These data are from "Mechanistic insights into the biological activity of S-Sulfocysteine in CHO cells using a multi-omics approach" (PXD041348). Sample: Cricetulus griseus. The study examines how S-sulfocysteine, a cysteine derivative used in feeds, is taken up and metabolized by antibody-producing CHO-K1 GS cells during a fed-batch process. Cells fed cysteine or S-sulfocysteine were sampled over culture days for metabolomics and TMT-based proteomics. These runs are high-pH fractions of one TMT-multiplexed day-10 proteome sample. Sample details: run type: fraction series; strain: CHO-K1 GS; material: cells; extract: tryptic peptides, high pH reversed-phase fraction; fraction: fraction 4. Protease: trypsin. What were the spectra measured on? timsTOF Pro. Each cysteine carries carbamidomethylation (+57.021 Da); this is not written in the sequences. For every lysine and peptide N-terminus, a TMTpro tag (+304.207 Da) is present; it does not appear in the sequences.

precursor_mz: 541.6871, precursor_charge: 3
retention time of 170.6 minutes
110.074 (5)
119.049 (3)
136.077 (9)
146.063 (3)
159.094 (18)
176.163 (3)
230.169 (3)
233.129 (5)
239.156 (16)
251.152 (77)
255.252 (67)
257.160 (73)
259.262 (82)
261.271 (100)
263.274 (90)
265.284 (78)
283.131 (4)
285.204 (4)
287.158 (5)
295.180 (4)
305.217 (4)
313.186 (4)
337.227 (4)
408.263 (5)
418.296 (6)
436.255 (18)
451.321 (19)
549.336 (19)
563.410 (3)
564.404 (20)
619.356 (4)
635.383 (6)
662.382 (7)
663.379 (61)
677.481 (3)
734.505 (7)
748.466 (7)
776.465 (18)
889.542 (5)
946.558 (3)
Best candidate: MLNLLGILK (0.99)
Modifications: only the fixed ones
Elemental formula: C63[13C]14H137N13[15N]4O17S
Error: -3.4 ppm
Bond coverage: 8 of 8
Neutral mass: 1622.039 Da
Marked peaks: {"408.263": "a1", "436.255": "b1", "451.321": "y1", "549.336": "b2", "564.404": "y2", "635.383": "a3", "663.379": "b3", "677.481": "y3", "734.505": "y4", "748.466": "a4", "776.465": "b4", "889.542": "b5", "946.558": "b6"}